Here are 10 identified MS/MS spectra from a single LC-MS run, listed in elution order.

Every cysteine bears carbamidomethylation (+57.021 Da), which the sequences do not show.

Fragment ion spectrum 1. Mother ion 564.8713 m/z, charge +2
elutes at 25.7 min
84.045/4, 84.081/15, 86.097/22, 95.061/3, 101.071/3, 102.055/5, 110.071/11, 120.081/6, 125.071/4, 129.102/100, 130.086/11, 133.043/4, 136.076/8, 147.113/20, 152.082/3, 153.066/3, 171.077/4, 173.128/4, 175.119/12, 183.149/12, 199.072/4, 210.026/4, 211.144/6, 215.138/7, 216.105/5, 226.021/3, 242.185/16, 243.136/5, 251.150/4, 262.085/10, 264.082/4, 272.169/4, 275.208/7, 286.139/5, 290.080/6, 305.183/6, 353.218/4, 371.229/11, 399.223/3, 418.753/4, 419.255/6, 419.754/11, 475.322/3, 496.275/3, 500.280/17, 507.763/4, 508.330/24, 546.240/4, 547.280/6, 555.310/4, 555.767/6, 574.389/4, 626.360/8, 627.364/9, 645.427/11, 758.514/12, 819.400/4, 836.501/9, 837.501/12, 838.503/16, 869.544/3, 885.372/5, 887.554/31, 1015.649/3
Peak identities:
y1	147.113
y2	275.208
y4	475.322
y5	574.389
y6	645.427
y7	758.514
y8	887.554
y9	1015.649
y9 2+	508.330
b2	242.185
b3	371.229
y1-H2O	129.102
y1-NH3	130.086
y8-H2O	869.544
b3-H2O	353.218
b8-NH3	837.501
b8-NH3 2+	419.255
E-H2O immonium	84.045
K-NH3 immonium	84.081
L/I immonium	86.097
E immonium	102.055
Putative peptide: IKEIAVTVKK [very high]
Chemical formula: C52H97N13O14
Mass error: +0.2 ppm
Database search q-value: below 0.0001
From protein: T-complex protein 1 subunit eta (Cct7, P80313)
Residues the ladder does not order: T7-V8

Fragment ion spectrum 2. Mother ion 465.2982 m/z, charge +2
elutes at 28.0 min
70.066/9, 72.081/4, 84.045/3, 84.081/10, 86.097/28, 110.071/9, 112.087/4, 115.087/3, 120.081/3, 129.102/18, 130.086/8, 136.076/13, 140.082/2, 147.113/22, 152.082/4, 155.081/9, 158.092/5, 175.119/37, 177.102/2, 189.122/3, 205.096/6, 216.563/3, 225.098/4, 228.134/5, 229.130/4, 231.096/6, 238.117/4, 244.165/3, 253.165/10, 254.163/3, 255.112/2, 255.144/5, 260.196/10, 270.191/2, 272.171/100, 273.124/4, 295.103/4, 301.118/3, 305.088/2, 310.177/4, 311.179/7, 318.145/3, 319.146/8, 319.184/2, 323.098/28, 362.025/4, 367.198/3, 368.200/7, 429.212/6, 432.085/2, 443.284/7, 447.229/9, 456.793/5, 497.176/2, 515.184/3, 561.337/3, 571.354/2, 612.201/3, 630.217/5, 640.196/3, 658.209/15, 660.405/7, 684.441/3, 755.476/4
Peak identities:
y1	175.119
y5	561.337
y6	660.405
b2	270.191
b5	571.354
b6	684.441
b7	755.476
y1-NH3	158.092
y2-NH3	229.130
y5-H2O 2+	272.171
b2-NH3	253.165
p-NH3 2+	456.793
V immonium	72.081
L/I immonium	86.097
R-NH3 immonium	112.087
Putative peptide: IRVTTIAR [very high]
Chemical formula: C40H76N14O11
Mass error: +0.1 ppm
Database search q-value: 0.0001
Residues the ladder does not order: I1-R2

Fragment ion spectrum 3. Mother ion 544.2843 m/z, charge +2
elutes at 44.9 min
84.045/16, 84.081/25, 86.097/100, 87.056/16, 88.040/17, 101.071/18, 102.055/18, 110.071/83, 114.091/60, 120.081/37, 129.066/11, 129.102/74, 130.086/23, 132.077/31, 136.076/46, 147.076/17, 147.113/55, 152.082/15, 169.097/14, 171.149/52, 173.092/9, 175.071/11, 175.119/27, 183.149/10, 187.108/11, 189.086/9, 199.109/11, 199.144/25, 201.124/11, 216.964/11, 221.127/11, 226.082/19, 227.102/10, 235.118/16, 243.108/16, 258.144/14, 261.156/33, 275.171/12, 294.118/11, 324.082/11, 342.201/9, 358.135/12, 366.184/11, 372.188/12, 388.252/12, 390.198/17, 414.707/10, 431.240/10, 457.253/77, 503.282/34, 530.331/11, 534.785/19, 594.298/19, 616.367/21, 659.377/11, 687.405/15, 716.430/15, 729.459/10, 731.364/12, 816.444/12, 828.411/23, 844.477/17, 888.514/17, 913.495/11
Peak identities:
y1	147.113
y6	687.405
y7	816.444
y8	913.495
y8 2+	457.253
b2	175.071
y1-H2O	129.102
y1-NH3	130.086
a2	147.076
E-H2O immonium	84.045
K-NH3 immonium	84.081
L/I immonium	86.097
Q immonium	101.071
E immonium	102.055
Putative peptide: SSPEEQLGIK [high]
Chemical formula: C46H78N12O18
Mass error: -1.5 ppm
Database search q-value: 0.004
From protein: E3 ubiquitin-protein ligase LNX (Lnx1, O70263)
Residues the ladder does not order: E5-I9
Another precursor seems to contribute: NQDLILENK, 2+, precursor 543.79. Ions: b2 243.108, y2 261.156, b3 358.135, y3 390.198, y4 503.282, y5 616.367, y7 844.477

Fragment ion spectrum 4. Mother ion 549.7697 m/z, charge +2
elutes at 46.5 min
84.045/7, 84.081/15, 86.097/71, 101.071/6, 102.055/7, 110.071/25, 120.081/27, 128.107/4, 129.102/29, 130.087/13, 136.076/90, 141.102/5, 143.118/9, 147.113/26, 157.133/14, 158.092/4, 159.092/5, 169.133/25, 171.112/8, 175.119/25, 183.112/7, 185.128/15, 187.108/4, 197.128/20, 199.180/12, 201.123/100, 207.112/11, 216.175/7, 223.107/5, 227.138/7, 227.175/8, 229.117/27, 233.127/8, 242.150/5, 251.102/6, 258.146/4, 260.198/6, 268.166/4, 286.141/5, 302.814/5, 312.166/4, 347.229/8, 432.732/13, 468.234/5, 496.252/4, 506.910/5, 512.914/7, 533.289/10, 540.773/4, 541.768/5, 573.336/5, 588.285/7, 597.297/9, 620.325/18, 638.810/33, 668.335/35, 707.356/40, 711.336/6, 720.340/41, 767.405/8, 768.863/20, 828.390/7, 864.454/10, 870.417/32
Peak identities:
y1	147.113
y2	260.198
y3	347.229
y5	533.289
y6	620.325
y7	707.356
y8	870.417
b2	229.117
y1-H2O	129.102
y1-NH3	130.087
y5-H2O 2+	258.146
a2	201.123
int YS-CO	223.107
int YS	251.102
E-H2O immonium	84.045
K-NH3 immonium	84.081
L/I immonium	86.097
E immonium	102.055
Y immonium	136.076
Putative peptide: DLYSSGESIK [very high]
Chemical formula: C47H75N11O19
Mass error: +0.7 ppm
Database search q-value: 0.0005
From protein: Mucin-2 (Muc2, Q80Z19)
Residues the ladder does not order: D1-L2, G6-E7

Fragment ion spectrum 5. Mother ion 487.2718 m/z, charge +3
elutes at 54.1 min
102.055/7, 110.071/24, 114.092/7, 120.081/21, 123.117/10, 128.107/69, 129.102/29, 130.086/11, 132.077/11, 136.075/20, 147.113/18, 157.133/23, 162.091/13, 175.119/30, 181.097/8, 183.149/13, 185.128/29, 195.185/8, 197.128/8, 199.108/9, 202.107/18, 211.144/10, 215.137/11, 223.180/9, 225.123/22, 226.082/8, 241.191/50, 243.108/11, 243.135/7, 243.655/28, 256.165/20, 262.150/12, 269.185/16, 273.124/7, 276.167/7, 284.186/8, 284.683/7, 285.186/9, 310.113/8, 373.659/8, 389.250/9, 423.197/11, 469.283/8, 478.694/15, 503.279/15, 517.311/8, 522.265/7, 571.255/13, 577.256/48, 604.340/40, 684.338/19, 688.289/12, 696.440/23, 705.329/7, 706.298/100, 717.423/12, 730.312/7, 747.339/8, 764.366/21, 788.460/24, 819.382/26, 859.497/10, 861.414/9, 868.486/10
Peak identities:
y1	175.119
y2	276.167
y3	389.250
y4 2+	243.655
y6	696.440
y8	868.486
y9 2+	503.279
b2	243.108
b7	764.366
b8	861.414
b2-NH3	226.082
b7-NH3	747.339
H immonium	110.071
Putative peptide: NQVLHGDPLPLTR [very high]
Chemical formula: C64H106N20O19
Mass error: -0.5 ppm
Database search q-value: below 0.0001
From protein: WD repeat and HMG-box DNA-binding protein 1 (Wdhd1, P59328)
Residues the ladder does not order: N1-Q2, V3-L4, G6-D7

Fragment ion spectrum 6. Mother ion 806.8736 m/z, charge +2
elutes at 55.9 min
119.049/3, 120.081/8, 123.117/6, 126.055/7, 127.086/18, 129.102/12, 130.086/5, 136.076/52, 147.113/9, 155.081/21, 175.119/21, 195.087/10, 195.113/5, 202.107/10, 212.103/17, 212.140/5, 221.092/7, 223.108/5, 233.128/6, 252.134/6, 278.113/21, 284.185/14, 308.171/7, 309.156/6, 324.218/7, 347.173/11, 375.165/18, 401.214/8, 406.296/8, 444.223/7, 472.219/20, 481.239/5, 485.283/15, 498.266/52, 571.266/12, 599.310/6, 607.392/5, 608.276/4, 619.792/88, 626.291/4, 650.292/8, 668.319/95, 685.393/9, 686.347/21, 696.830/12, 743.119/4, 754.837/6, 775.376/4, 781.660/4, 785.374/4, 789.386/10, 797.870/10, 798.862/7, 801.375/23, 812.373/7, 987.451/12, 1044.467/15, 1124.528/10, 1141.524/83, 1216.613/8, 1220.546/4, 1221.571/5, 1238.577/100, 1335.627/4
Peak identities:
y1	175.119
y3	401.214
y4	498.266
y5	599.310
y6	686.347
y7	801.375
y8	987.451
y9	1044.467
y10	1141.524
y10 2+	571.266
y11	1238.577
y11 2+	619.792
y12	1335.627
y12 2+	668.319
y13 2+	696.830
b2	221.092
b3	278.113
b4	375.165
b5	472.219
b7	626.291
b8	812.373
y4-NH3	481.239
b7-H2O	608.276
a4	347.173
a5	444.223
p-H2O 2+	797.870
int GP-CO	127.086
int GP	155.081
int PP	195.113
int GGP	212.103
int GPP	252.134
int GGPP	309.156
int PPPGWD	650.292
Y immonium	136.076
Putative peptide: YGGPPPGWDSTPPER [very high]
Chemical formula: C73H101N19O23
Mass error: +0.5 ppm
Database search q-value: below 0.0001
From protein: APOBEC1 complementation factor (A1cf, Q5YD48)
Residues the ladder does not order: Y1-G2, P13-E14

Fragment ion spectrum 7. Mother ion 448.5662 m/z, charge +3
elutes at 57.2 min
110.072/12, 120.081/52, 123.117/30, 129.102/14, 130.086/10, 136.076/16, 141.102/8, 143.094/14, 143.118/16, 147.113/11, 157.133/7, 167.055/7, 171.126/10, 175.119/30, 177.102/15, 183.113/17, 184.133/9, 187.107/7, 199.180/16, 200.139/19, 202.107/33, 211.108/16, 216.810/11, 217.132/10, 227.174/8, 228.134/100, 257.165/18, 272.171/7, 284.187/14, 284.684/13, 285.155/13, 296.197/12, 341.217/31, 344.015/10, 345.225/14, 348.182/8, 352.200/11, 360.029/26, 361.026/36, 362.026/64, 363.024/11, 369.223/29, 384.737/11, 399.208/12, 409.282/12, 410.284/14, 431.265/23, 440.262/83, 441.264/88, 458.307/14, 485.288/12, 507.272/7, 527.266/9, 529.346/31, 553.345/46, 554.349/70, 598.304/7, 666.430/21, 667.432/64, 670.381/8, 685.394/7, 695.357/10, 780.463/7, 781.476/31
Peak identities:
y1	175.119
y3	399.208
y4	527.266
y5	598.304
y6	695.357
y6 2+	348.182
a2	217.132
H immonium	110.072
F immonium	120.081
Putative peptide: FPFGISPAQSHR [high]
Chemical formula: C62H90N18O16
Mass error: -1.1 ppm
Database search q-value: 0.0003
From protein: AT-rich interactive domain-containing protein 1A (Arid1a, A2BH40)
Residues the ladder does not order: F1-S6, S10-H11
Another precursor seems to contribute: INLIAPPR, 2+, precursor 447.28. Ions: b2 228.134, y2 272.171, b3 341.217, y3 369.223, y4 440.262, y5 553.345, y6 666.430

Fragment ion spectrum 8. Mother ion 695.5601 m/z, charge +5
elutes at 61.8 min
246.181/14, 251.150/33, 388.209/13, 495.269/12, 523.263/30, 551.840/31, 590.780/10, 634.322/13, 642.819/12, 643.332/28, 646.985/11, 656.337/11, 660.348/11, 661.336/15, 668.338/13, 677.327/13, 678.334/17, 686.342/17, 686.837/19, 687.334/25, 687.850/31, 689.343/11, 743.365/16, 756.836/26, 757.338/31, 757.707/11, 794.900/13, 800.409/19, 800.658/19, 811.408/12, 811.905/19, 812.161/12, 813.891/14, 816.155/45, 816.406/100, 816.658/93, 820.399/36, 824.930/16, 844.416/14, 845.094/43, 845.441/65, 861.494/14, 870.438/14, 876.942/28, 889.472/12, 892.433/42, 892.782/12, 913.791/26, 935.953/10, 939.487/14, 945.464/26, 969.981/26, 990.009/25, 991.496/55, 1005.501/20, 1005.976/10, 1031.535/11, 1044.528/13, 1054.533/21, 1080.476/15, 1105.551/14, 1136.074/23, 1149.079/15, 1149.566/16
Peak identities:
y2	246.181
y7	861.494
y9 2+	551.840
y13 2+	824.930
y15 2+	939.487
y16 2+	990.009
y16 3+	660.348
y17 2+	1054.533
y18 2+	1136.074
y18 3+	757.707
y24 3+	913.791
int HLH	388.209
Putative peptide: LVSGIQHPGSAGVYETTQHFM(+15.99)DIKEHLHVVK [high]
Chemical formula: C155H241N43O46S
Mass error: +2.3 ppm
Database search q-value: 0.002
From protein: Protein ERGIC-53 (Lman1, Q9D0F3)
Residues the ladder does not order: L1-H7, P8-V13, T17-Q18, H19-D22, I23-K24, E25-V29, V30-K31

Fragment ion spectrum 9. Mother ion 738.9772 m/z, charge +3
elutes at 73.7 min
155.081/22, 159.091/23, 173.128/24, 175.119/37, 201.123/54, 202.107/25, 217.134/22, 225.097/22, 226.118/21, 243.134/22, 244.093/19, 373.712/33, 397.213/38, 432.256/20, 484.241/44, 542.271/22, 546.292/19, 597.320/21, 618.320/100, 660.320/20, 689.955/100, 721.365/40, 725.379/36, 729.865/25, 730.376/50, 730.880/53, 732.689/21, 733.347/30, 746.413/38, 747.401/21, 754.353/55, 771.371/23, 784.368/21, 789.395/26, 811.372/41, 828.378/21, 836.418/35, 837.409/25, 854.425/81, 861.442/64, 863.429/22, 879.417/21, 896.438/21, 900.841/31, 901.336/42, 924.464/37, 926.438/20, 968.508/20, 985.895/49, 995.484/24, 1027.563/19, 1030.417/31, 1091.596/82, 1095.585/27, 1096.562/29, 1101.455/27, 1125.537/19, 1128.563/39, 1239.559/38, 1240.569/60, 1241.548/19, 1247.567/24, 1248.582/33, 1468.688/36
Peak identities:
y8	1030.417
y9	1101.455
y14 2+	900.841
y16 2+	985.895
y17 3+	689.955
b4-H2O	397.213
b15-NH3 2+	901.336
a2	217.134
Putative peptide: FPGLCDYNFASDCRDSYK [high]
Chemical formula: C96H135N25O32S2
Mass error: -2.2 ppm
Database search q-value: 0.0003
From protein: Mucin-2 (Muc2, Q80Z19)
Residues the ladder does not order: G3-L4, C5-F9, S11-K18

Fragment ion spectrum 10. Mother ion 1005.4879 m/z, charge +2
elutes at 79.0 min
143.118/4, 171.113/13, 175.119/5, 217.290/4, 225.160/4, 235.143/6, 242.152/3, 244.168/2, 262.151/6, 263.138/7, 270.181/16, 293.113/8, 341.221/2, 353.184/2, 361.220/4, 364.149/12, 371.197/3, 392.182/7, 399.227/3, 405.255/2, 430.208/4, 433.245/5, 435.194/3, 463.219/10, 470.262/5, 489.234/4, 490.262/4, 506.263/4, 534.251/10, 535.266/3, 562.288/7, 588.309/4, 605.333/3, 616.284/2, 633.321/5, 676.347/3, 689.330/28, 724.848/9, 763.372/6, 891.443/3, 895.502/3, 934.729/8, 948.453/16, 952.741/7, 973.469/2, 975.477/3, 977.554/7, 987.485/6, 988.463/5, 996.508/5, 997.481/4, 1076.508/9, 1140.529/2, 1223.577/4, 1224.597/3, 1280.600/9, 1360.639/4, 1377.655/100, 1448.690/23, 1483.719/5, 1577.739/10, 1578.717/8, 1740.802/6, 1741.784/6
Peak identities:
y1	175.119
y2	262.151
y3	361.220
y4	490.262
y5	676.347
y6	763.372
y8	948.453
y9	1076.508
y10	1223.577
y11	1280.600
y12	1377.655
y12 2+	689.330
y13	1448.690
y13 2+	724.848
y14	1577.739
y15	1740.802
b2	171.113
b3	270.181
b4	433.245
b5	562.288
b6	633.321
y12-NH3	1360.639
a2	143.118
int VY-CO	235.143
int VY	263.138
int YE	293.113
int YEA	364.149
int VYE	392.182
int PGFQ	430.208
int VYEA	463.219
Putative peptide: AVVYEAPGFQGQSWEVSR [very high]
Chemical formula: C91H132N24O28
Mass error: -1.5 ppm
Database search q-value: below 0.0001
From protein: Crystallin beta-gamma domain containing 2 (Crybg2, A0A2I3BQG2)
Residues the ladder does not order: A1-V2, G11-Q12

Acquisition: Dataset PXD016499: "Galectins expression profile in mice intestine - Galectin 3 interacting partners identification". Sampled organism(s): Mus musculus. Conditions of this sample: strain: C57BL/6; material: jejunum enterocytes. Digestion protease: trypsin. Precursor fragmentation: HCD.